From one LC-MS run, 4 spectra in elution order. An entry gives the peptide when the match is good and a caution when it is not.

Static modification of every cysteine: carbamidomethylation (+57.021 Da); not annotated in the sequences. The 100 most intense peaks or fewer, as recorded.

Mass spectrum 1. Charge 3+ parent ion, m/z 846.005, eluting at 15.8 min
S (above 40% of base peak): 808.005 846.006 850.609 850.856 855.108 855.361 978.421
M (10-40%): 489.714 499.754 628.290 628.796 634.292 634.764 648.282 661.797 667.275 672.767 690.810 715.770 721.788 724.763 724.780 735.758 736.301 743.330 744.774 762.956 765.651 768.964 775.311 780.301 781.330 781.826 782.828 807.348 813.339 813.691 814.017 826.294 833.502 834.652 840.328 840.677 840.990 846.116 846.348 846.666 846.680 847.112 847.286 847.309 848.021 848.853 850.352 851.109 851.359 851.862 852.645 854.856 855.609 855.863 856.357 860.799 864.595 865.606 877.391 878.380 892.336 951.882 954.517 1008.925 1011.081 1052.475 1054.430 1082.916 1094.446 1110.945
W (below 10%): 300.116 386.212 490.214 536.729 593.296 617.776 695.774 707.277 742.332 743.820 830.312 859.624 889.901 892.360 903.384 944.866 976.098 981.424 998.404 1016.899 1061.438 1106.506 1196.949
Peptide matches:
1) DTTSDKDDS(ph)LGSQQTNEQCAQK	0.65
2) DTTSDKDDSLGS(ph)QQTNEQCAQK	0.15
Localization is not certain.
Protein: Nuclear autoantigen Sp-100 (SP100, P23497) | Taxon: Homo sapiens | Precursor neutral mass: 2534.993 Da
Peak annotations under the best match:
- parent^3, 846.01
- y8, 978.42
- parent^3 M+2, 846.68
- parent^3 M+1, 846.35
- parent-NH3^3, 840.33
- y7, 877.39
- b15-H3PO4^2, 781.33
- y5, 634.29
- parent-H3PO4^3, 813.34
- b13^2, 715.77
- b6, 648.28
- y17^2, 1008.93
- b17^2, 951.88
- b15-H3PO4^2 M+1, 781.83
- y8^2, 489.71
- y8^2 M+1, 490.21
- y16^2, 944.87
- b3-H2O, 300.12
- b15^2, 830.31
- y10^2, 617.78
- y9, 1106.51

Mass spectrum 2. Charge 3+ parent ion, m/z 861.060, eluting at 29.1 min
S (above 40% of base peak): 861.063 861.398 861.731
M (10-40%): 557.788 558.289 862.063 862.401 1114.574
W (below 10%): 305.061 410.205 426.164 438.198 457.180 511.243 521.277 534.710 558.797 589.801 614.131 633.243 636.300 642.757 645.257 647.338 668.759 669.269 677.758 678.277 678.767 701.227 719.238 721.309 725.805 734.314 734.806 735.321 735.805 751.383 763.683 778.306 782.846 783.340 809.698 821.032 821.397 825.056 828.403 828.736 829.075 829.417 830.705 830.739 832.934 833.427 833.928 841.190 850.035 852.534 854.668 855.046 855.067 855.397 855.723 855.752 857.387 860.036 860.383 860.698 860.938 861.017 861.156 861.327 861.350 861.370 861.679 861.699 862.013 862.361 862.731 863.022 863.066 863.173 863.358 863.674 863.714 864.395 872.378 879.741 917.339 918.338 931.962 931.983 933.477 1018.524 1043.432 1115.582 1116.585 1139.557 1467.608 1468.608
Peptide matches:
1) HS(ph)PTSEPTPPGDALPPVSSPHTHR	0.85
Elemental formula: C108H166N33O39P | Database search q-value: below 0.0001 | Protein: Epidermal growth factor receptor kinase substrate 8-like protein 2 (EPS8L2, Q9H6S3) | Taxon: Homo sapiens | Precursor neutral mass: 2580.158 Da
Peak annotations:
- parent^3, 861.06
- y10^2, 557.79
- y10^2 M+1, 558.29
- y10, 1114.57
- parent-H3PO4^3 M+2, 829.08
- y10 M+1, 1115.58
- parent-H3PO4^3, 828.40
- b13^2, 677.76
- b8, 917.34
- parent-H3PO4^3 M+1, 828.74
- b14, 1467.61
- y16^2, 832.93
- b8 M+1, 918.34
- y18^2, 931.98
- b6, 719.24
- b14^2, 734.31
- y10 M+2, 1116.59
- y5, 647.34
- b6-H2O, 701.23
- parent-H2O^3, 855.07
- b15^2 M+1, 783.34
- y7, 821.40
- int. PPGDA, 438.20
- b14 M+1, 1468.61
- b12-H2O^2, 633.24
- b15^2, 782.85
- parent-H2O^3 M+1, 855.40
- b2, 305.06
- b13-H2O^2, 668.76

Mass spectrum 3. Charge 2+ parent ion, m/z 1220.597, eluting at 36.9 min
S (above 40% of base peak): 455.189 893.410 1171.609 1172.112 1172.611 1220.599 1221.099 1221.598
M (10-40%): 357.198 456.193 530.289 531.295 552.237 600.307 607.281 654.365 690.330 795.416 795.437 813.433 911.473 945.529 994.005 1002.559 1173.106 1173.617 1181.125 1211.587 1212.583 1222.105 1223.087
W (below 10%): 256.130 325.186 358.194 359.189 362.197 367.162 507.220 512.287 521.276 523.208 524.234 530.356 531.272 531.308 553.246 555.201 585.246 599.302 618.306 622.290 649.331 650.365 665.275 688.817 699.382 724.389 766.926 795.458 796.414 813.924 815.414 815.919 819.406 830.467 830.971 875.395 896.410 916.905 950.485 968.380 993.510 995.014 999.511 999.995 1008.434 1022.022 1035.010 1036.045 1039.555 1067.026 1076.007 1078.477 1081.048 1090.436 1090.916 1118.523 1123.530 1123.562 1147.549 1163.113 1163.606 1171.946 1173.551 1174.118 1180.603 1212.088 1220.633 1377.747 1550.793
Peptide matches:
1) (pyro)-QSQQPMKPISPVKDPVS(ph)PASQK	0.99
Elemental formula: C103H171N28O36PS | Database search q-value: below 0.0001 | Protein: TP53-binding protein 1 (TP53BP1, Q12888) | Taxon: Homo sapiens | Precursor neutral mass: 2439.179 Da
Peak annotations:
- parent-H3PO4^2 M+1, 1172.11
- parent-H3PO4^2 M+2, 1172.61
- parent^2 M+1, 1221.10
- parent^2 M+2, 1221.60
- parent-H3PO4^2, 1171.61
- b4, 455.19
- parent^2, 1220.60
- y8, 893.41
- y8-H3PO4, 795.44
- y5, 530.29
- parent-H3PO4^2 M+3, 1173.11
- b5, 552.24
- parent^2 M+3, 1222.11
- b4 M+1, 456.19
- y18^2 M+1, 994.01
- parent-H2O^2, 1211.59
- parent-H2O^2 M+2, 1212.58
- int. PMKPIS, 654.37
- y16-H3PO4^2, 830.47
- parent-H2O^2 M+1, 1212.09
- y18^2, 993.51
- y5-H2O, 512.29
- b5 M+1, 553.25
- y15^2, 815.41
- y8-H2O, 875.40
- y16-H3PO4^2 M+1, 830.97
- y9, 1008.43
- y3, 362.20
- b21^2, 1147.55
- int. PAS, 256.13
- b15-H2O^2, 813.92
- b6-H2O, 665.28
- y11^2, 618.31
- y10-H2O, 1118.52
- y15^2 M+1, 815.92
- y6-H3PO4, 599.30

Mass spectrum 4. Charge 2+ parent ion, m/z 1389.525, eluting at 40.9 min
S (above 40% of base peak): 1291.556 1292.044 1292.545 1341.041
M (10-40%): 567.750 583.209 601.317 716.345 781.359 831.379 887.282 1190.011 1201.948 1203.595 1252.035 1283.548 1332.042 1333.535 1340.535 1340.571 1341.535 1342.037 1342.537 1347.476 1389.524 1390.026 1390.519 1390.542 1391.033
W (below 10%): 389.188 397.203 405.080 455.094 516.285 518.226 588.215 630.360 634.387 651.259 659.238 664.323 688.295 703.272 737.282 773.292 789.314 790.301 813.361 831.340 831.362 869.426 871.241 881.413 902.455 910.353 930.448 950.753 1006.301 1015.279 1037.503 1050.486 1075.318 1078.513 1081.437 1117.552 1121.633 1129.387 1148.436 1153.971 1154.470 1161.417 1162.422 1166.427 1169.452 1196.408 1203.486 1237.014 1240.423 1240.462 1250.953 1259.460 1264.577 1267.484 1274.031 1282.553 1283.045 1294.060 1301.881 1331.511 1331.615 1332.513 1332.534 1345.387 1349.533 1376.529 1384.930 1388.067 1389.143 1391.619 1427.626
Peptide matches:
1) HIVNHDDVFEESEELS(ph)S(ph)DEEMK	0.60
2) HIVNHDDVFEES(ph)EELS(ph)SDEEMK	0.15
3) HIVNHDDVFEES(ph)EELSS(ph)DEEMK	0.15
Localization is not certain.
Protein: Erbin (ERBIN, Q96RT1) | Taxon: Homo sapiens | Precursor neutral mass: 2777.035 Da
Peak annotations under the best match:
- parent^2 M+3, 1391.03
- parent-H3PO4^2, 1340.54
- parent^2 M+1, 1390.03
- b7, 831.38
- parent^2, 1389.52
- parent^2 M+2, 1390.52
- y7-H3PO4, 887.28
- b5, 601.32
- b6, 716.35
- y4-H2O, 518.23
- b20^2, 1250.95
- y3-H2O, 389.19
- b21-H3PO4^2, 1267.48
- b8, 930.45
- y5, 651.26
- b7-H2O, 813.36

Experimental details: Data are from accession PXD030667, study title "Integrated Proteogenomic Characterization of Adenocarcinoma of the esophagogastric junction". Sample organism: Homo sapiens. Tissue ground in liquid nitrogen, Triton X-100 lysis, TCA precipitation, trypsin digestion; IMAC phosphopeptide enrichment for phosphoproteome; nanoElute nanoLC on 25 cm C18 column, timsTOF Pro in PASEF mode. Proteolysis was carried out with trypsin.